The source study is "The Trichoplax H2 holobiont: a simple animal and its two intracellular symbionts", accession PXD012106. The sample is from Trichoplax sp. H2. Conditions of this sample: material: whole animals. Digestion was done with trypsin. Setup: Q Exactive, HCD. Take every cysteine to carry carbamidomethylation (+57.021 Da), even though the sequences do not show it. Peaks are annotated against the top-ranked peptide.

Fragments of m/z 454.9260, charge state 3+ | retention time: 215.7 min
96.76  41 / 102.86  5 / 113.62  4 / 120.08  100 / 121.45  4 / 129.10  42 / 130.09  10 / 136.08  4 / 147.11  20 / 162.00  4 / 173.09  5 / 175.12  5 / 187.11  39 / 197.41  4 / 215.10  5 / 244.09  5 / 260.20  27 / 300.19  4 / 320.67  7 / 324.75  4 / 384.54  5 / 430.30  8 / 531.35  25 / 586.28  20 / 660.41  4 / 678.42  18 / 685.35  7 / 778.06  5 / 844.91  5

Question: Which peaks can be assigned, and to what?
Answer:
147.11 y1
260.20 y2
430.30 y4
531.35 y5
678.42 y6
215.10 b2
586.28 b5
685.35 b6
129.10 y1-H2O
130.09 y1-NH3
660.41 y6-H2O
187.11 a2
173.09 internal-TA
244.09 internal-DQ
120.08 immonium F

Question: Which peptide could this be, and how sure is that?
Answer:
1) DVKDQVFTAVLK | 99%